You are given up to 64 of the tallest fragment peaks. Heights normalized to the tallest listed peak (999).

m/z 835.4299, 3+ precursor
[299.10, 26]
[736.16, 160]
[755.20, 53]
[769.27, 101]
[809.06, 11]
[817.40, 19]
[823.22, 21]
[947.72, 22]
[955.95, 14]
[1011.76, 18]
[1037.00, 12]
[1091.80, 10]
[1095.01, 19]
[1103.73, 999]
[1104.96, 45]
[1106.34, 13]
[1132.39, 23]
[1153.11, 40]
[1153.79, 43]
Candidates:
  (cam)-AAVPSGASTGIYEALELRDGDKAR - outside chance, 35%
Observed mass: 2503.268 Da
Peak identities:
[299.10, 26] "b3"
[736.16, 160] "y21^3"
[755.20, 53] "n/a"
[769.27, 101] "y22^3"
[809.06, 11] "n/a"
[817.40, 19] "y7"
[823.22, 21] "n/a"
[947.72, 22] "y17^2"
[955.95, 14] "n/a"
[1011.76, 18] "n/a"
[1037.00, 12] "n/a"
[1091.80, 10] "n/a"
[1095.01, 19] "n/a"
[1103.73, 999] "y21^2"
[1104.96, 45] "n/a"
[1106.34, 13] "n/a"
[1132.39, 23] "b12"
[1153.11, 40] "y22^2"
[1153.79, 43] "n/a"

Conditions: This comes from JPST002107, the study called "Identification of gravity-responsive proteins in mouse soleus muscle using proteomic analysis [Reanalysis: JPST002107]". Sampled organism(s): Mus musculus. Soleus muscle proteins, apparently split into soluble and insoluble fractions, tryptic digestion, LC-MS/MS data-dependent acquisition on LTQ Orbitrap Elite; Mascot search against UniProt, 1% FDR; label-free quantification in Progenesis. Experimental condition: strain: C57BL/6J; material: soleus muscle; treatment: hypergravity. Digestion protease: trypsin. The instrument used was LTQ Orbitrap Elite. Fragment m/z values are accurate only to about 0.5.